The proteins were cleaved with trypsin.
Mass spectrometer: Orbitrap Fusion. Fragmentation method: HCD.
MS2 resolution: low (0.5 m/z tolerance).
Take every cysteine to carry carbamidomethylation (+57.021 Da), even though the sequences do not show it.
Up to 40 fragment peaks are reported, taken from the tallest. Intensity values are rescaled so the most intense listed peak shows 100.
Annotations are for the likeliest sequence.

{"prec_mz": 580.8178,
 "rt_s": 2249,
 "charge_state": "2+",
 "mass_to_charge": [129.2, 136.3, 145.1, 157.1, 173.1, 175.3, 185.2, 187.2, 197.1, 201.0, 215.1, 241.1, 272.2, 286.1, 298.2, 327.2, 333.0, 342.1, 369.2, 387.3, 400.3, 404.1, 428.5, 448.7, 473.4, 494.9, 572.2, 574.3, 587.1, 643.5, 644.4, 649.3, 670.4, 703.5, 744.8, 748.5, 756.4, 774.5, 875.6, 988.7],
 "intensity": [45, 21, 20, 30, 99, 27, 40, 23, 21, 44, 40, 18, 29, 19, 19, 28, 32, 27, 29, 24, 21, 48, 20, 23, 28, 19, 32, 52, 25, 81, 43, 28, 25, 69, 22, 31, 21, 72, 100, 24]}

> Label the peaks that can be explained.
y1 175.3
y5 473.4
y6 574.3
y7 703.5
y8 774.5
y9 875.6
y10 988.7
y10^2 494.9
b2 173.1
b3 286.1
b4 387.3
y1-H2O 157.1
y8-H2O 756.4
b4-H2O 369.2
b7-H2O 670.4
a2 145.1
precursor-H2O^2 572.2

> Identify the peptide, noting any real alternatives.
TALTAETGGLAR
Match confidence: confident

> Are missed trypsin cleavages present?
None.

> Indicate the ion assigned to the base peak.
It is y9 at m/z 875.6: the last 9 residues (TAETGGLAR), charge 1+.